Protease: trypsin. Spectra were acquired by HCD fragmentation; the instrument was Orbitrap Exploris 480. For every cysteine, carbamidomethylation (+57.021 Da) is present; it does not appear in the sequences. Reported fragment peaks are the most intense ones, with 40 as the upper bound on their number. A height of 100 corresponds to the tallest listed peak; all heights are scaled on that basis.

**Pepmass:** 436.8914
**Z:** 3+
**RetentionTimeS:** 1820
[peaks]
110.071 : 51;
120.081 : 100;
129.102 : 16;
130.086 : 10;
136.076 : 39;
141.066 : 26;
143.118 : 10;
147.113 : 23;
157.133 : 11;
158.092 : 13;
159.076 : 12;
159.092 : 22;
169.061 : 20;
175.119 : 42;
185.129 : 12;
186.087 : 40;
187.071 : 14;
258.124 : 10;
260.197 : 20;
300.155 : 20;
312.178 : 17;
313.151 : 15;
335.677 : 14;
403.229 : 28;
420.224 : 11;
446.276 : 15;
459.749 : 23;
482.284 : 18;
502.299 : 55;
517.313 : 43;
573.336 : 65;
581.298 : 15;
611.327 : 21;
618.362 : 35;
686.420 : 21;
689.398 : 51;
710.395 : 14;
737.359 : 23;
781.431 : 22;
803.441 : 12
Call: FGWHAVEAVHR
Confidence: 0.99
PTMs: none | Chemical formula: C61H85N19O14 | Monoisotopic mass: 1307.6523 Da | Precursor mass error: +0.0 ppm | Bond coverage: 8 of 10 | Observed mass: 1307.652 Da | Residues whose order the peaks leave open: G2-W3, A8-V9
Peak labels:
imm(F): 120.081
imm(H): 110.071
y1: 175.119
y8++: 459.749
imm(W): 159.092
y7: 781.431
y5: 611.327
int(AVE): 300.155
y4: 482.284
y2: 312.178
y10++: 581.298
y6: 710.395
y1-NH3: 158.092
Probably co-isolated: ANATAWLK, charge 2, m/z 437.74; its peaks: y1 147.113, b2 186.087, y2 260.197, y3 446.276, y4 517.313, y5 618.362, y6 689.398, y7 803.441